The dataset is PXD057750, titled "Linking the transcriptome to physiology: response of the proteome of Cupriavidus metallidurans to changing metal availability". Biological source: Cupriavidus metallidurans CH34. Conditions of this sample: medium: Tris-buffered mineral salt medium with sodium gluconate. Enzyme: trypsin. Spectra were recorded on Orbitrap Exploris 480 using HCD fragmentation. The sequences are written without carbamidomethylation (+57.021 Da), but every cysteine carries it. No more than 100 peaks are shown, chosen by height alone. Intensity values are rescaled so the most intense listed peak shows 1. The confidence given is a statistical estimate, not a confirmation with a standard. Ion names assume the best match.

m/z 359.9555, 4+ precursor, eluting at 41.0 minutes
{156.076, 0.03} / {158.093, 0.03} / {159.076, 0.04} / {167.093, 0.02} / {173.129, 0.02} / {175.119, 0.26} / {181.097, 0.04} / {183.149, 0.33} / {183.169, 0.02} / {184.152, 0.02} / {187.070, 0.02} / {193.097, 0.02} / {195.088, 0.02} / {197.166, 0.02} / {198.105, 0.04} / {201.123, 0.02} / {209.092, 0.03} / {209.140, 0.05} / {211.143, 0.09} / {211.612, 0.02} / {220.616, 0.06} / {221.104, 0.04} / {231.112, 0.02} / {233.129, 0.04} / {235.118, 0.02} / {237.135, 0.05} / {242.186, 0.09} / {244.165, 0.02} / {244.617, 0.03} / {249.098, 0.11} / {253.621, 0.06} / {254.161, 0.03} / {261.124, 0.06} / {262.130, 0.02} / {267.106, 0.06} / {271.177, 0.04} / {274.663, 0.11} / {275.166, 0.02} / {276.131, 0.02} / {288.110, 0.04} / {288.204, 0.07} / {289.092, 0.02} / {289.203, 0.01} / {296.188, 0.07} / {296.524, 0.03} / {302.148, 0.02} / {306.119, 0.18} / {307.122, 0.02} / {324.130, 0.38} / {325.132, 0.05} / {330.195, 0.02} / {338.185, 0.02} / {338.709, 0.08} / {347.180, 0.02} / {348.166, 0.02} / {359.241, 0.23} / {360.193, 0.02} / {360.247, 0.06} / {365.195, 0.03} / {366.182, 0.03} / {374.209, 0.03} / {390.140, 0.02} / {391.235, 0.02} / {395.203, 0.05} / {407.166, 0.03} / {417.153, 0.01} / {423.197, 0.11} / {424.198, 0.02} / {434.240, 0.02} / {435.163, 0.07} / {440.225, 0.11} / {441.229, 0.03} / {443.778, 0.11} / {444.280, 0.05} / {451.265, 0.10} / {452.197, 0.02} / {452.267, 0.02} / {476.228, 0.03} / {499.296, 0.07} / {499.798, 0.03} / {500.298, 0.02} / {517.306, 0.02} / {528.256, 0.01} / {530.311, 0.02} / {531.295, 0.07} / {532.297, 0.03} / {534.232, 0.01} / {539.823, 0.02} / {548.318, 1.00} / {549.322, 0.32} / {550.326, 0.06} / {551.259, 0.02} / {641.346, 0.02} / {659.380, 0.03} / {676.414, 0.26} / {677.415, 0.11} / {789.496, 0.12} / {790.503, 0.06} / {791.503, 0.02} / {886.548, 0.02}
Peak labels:
175.119  y1 +R
288.204  y2 +L
451.265  y3 +Y
548.318  y4 +P
274.663  y4++
676.414  y5 +K
338.709  y5++
789.496  y6 +L
886.548  y7 +P
443.778  y7++
296.188  y7+++
187.070  b2 +GE
324.130  b3 +H
423.197  b4 +V
551.259  b5 +Q
276.131  b5++
158.093  y1-NH3
271.177  y2-NH3
434.240  y3-NH3
530.311  y4-H2O
531.295  y4-NH3
659.380  y5-NH3
330.195  y5-NH3++
499.296  y8-NH3++
306.119  b3-H2O
534.232  b5-NH3
159.076  a2
395.203  a4
183.149  internal-PL-CO
209.140  internal-HV-CO
211.143  internal-PL
233.129  internal-PY-CO
237.135  internal-HV
242.186  internal-LK
249.098  internal-EH-H2O
261.124  internal-PY
267.106  internal-EH
365.195  internal-HVQ
374.209  internal-PYL
184.152  internal-PL-CO iso1
262.130  internal-PY iso1
275.166  y4++ iso1
296.524  y7+++ iso1
307.122  b3-H2O iso1
325.132  b3 iso1
424.198  b4 iso1
444.280  y7++ iso1
452.267  y3 iso1
499.798  y8-NH3++ iso1
500.298  y8-NH3++ iso2
532.297  y4-NH3 iso1
549.322  y4 iso1
550.326  y4 iso2
677.415  y5 iso1
790.503  y6 iso1
791.503  y6 iso2
Peptide call: GEHVQPLKPYLR (high)
Error: -0.5 ppm; Source protein: Ornithine cyclodeaminase (OCD) (ocd, Q1LPC4); Position in protein: 58-69; Organism: Cupriavidus metallidurans; Observed mass: 1435.793 Da